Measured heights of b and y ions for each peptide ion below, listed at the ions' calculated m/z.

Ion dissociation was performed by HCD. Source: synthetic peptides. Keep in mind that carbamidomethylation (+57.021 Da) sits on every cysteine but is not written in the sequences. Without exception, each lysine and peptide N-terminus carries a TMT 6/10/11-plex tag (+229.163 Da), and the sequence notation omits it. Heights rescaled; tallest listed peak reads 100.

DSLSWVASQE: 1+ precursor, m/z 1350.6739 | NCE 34
m/z=276.119, relInt=2, id=y2
m/z=345.197, relInt=22, id=b1
m/z=363.151, relInt=3, id=y3
m/z=432.229, relInt=32, id=b2
m/z=434.188, relInt=2, id=y4
m/z=533.257, relInt=1, id=y5
m/z=545.313, relInt=45, id=b3
m/z=632.345, relInt=100, id=b4
m/z=818.425, relInt=91, id=b5
m/z=917.493, relInt=81, id=b6
m/z=988.530, relInt=43, id=b7
m/z=1075.562, relInt=14, id=b8
m/z=1203.621, relInt=5, id=b9

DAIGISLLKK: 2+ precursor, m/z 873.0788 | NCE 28
m/z=345.197, relInt=26, id=b1
m/z=376.276, relInt=57, id=y1
m/z=416.234, relInt=20, id=b2
m/z=523.871, relInt=9, id=y5++
m/z=529.318, relInt=45, id=b3
m/z=586.340, relInt=20, id=b4
m/z=608.923, relInt=15, id=y7++
m/z=665.465, relInt=9, id=y8++
m/z=685.445, relInt=16, id=b9++
m/z=699.424, relInt=29, id=b5
m/z=700.984, relInt=100, id=y9++
m/z=733.534, relInt=21, id=y2
m/z=786.456, relInt=15, id=b6
m/z=846.618, relInt=19, id=y3
m/z=899.540, relInt=9, id=b7
m/z=1012.624, relInt=14, id=b8
m/z=1046.734, relInt=29, id=y5
m/z=1216.839, relInt=27, id=y7
m/z=1369.882, relInt=20, id=b9

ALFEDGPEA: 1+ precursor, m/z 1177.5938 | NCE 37
m/z=301.207, relInt=100, id=b1
m/z=316.150, relInt=7, id=y3
m/z=373.172, relInt=2, id=y4
m/z=414.291, relInt=82, id=b2
m/z=561.360, relInt=34, id=b3
m/z=690.402, relInt=20, id=b4
m/z=805.429, relInt=45, id=b5
m/z=862.451, relInt=8, id=b6
m/z=1088.546, relInt=2, id=b8